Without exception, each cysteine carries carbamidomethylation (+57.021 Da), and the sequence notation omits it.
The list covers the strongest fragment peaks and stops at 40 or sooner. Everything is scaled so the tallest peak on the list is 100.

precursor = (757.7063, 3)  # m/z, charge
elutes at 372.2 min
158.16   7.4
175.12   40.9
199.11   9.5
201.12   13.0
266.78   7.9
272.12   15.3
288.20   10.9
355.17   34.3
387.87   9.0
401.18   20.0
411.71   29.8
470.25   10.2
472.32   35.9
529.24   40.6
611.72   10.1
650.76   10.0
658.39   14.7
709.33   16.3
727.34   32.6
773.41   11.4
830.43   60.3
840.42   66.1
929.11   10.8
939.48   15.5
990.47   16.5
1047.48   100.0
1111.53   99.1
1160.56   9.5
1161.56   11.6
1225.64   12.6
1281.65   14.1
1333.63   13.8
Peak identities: y1 +R 175.12 | y2 +I 288.20 | y4 +AI 472.32 | y6 +AD 658.39 | y7 +D 773.41 | y8 +G 830.43 | y9 +C 990.47 | y10 +G 1047.48 | y11 +I 1160.56 | b3 +RED 401.18 | b4 +Q 529.24 | b6 +PT 727.34 | b7 +I 840.42 | b8 +V 939.48 | b8(2+) 470.25 | b10 +GD 1111.53 | b12 +IG 1281.65 | b6-H2O 709.33 | b6-H2O(2+) 355.17 | b7-H2O(2+) 411.71 | internal PT 199.11 | internal VGD 272.12 | y11 isotope 1161.56
Assignment: REDQPTIVGDIGCGDADAIIR 0.99
Explained intensity: 88%
Cleavages seen: 14 of 20
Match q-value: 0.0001
Source protein: Methyltransferase domain-containing protein (TRIADDRAFT_61334, B3SAP7)
Residues: 49-69
Neutral mass: 2270.097 Da

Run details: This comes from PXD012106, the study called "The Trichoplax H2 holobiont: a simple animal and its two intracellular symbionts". Source species: Trichoplax sp. H2. Sample conditions: material: whole animals. Protease: trypsin. Instrument: Q Exactive; fragmentation: HCD.